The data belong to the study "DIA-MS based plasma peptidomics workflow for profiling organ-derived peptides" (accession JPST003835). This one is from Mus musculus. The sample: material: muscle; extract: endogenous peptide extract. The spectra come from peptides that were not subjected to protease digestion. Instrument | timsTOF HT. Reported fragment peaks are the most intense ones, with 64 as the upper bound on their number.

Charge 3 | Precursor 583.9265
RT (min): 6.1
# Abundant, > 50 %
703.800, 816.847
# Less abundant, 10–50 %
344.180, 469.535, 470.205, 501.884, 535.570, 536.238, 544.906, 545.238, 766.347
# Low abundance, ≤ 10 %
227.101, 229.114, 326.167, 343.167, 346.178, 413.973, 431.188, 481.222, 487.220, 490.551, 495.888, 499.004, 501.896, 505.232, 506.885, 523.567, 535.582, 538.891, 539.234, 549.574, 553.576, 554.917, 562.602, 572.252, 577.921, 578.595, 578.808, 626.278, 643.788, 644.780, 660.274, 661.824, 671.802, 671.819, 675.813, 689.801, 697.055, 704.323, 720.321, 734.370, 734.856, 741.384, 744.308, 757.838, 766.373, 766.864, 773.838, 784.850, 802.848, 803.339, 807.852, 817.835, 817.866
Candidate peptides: {"SMGSRGHM(ox)SRSSEPEV": "60%"}
Precursor neutral mass: 1748.758 Da
Fragment ions:
  229.114 y2-H2O
  326.167 y3-H2O
  344.180 y3
  554.917 y15³⁺
  577.921 precursor-H2O³⁺
  703.800 b13²⁺
  757.838 y14-NH3²⁺
  766.347 y14²⁺
  807.852 b15-H2O²⁺
  816.847 b15²⁺